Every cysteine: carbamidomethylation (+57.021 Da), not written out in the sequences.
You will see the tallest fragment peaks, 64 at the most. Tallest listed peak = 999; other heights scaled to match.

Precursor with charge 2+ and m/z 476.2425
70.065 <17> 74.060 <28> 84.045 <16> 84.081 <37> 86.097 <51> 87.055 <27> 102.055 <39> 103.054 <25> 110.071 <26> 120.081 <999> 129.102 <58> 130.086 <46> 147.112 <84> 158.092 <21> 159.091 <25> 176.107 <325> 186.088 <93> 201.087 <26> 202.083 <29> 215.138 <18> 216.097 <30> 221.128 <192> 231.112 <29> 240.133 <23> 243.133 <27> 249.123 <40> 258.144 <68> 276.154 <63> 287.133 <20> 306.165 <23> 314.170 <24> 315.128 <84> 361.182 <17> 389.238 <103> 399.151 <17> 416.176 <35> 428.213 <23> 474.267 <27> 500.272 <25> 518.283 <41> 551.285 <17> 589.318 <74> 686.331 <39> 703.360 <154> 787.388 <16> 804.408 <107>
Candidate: FTNAELEK [99%]
Modified residues: none
Elemental formula: C42H66N10O15
Calculated mass: 950.4709 Da
Precursor mass error: -0.5 ppm
Share of listed intensity explained: 83%
Cleavages seen: 7 of 7
Neutral mass: 950.470 Da
Ion assignments: immonium F at 120.081, a2 at 221.128, y6 at 703.360, y7 at 804.408, y3 at 389.238, NA internal at 186.088, NAE internal at 315.128, y1 at 147.112, y5 at 589.318, y2-H2O at 258.144, y2 at 276.154, y1-H2O at 129.102, immonium L/I at 86.097, y1-NH3 at 130.086, y4 at 518.283, b2 at 249.123, immonium E at 102.055, y6-NH3 at 686.331, immonium K-NH3 at 84.081, TNAE internal at 416.176, TN internal at 216.097, b2-H2O at 231.112, immonium T at 74.060, EL internal at 243.133, immonium N at 87.055, AE internal at 201.087, y4-H2O at 500.272, AEL internal at 314.170, NAEL internal at 428.213, NA-CO internal at 158.092, TNA internal at 287.133, EL-CO internal at 215.138, immonium E-H2O at 84.045, y7-NH3 at 787.388

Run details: Source organism: Mytilus edulis. Recorded for this sample: material: digestive gland mitochondria; extract: phosphoprotein enrichment; treatment: hypoxia-reoxygenation (10 min anoxia, 15 min reoxygenation). Cleavage enzyme: trypsin. Which instrument? Q Exactive.